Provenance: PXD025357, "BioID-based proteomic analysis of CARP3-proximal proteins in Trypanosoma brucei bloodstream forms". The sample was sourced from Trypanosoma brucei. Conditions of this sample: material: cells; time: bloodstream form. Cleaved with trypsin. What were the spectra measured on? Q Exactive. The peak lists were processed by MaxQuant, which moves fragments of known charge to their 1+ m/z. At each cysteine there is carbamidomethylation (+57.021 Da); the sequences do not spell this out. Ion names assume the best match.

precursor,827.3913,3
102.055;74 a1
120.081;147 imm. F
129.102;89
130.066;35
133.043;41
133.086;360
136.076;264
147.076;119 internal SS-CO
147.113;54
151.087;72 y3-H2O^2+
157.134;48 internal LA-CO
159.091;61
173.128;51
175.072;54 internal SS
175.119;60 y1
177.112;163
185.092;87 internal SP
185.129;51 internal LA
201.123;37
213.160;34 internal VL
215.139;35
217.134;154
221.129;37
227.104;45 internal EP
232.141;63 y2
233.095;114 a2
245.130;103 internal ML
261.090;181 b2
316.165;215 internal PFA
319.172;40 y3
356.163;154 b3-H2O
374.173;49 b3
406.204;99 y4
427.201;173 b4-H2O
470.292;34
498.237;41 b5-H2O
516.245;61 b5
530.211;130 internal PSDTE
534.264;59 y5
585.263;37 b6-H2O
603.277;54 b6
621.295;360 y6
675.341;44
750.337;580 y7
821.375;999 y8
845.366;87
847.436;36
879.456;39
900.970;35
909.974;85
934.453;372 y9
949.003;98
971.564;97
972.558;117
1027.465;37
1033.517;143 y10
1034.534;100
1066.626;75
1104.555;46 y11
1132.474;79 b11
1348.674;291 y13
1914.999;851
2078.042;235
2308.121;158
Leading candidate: EMLAASPSDTEPFAVLAESQSSGR, probability 99%
Chemical formula: C104H166N28O40S; Precursor error: -0.6 ppm; Bonds covered: 16 of 23; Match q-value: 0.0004; From protein: Biotin--acetyl-CoA-carboxylase ligase, putative (Tb11.01.1820, Q383S3); Location: 24-47; Species: Trypanosoma brucei; Precursor neutral mass: 2479.152 Da